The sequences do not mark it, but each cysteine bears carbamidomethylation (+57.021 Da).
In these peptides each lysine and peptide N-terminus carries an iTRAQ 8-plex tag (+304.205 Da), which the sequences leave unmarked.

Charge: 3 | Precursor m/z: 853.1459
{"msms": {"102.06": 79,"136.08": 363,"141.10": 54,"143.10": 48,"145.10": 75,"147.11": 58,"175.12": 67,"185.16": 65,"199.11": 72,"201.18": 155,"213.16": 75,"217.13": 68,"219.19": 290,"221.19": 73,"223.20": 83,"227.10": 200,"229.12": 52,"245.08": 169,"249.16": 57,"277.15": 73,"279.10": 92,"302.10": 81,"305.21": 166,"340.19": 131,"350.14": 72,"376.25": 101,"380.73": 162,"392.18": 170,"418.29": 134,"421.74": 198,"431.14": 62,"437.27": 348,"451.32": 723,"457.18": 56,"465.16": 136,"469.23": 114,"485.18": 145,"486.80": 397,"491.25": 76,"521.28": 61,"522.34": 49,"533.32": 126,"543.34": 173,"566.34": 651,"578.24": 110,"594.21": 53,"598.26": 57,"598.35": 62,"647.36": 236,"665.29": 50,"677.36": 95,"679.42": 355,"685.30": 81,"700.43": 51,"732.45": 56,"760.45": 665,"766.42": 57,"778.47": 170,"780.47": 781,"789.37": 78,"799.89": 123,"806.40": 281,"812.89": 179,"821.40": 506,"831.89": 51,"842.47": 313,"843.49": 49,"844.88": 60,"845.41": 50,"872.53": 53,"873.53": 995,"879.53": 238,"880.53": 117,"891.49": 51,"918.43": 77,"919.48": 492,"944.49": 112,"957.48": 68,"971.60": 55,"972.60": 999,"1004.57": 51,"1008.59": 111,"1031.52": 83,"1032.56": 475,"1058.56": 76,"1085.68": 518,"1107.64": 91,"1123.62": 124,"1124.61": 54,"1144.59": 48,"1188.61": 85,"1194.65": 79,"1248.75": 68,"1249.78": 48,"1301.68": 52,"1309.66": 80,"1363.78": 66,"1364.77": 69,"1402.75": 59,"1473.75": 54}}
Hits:
* LDNLIVLYDAN[+0.9840]EVTLDK: 98%
Modifications: deamidation on N11
Monoisotopic mass: 2556.4148 Da
Share of listed intensity explained: 52%
Backbone bonds with an ion: 16 of 16
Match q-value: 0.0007
Fragment assignments: y1+ (451.32), y2+ (566.34), y3+ (679.42), y4+ (780.47), y5+ (879.53), y6+ (1008.59), y7+ (1123.62), y8+ (1194.65), y9+ (1309.66), b1+ (418.29), b2+ (533.32), b3+ (647.36), b4+ (760.45), b5+ (873.53), b6+ (972.60), b7+ (1085.68), b8+ (1248.75), b9+ (1363.78), a4+ (732.45), IV-CO internal (185.16), IV internal (213.16), EV internal (229.12), N[+0.9840]E internal (245.08), LY-CO internal (249.16), LY internal (277.15), YD internal (279.10), DAN[+0.9840] internal (302.10), LYD internal (392.18), DAN[+0.9840]E internal (431.14), YDAN[+0.9840] internal (465.16), VLYD internal (491.25), E immonium (102.06), Y immonium (136.08), whole tag (305.21)

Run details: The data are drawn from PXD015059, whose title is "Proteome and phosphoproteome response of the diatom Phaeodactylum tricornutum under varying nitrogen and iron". The sample was obtained from Phaeodactylum tricornutum. Sample details: material: cells. The proteins were cleaved with trypsin. Note that the instrument was LTQ Orbitrap Velos.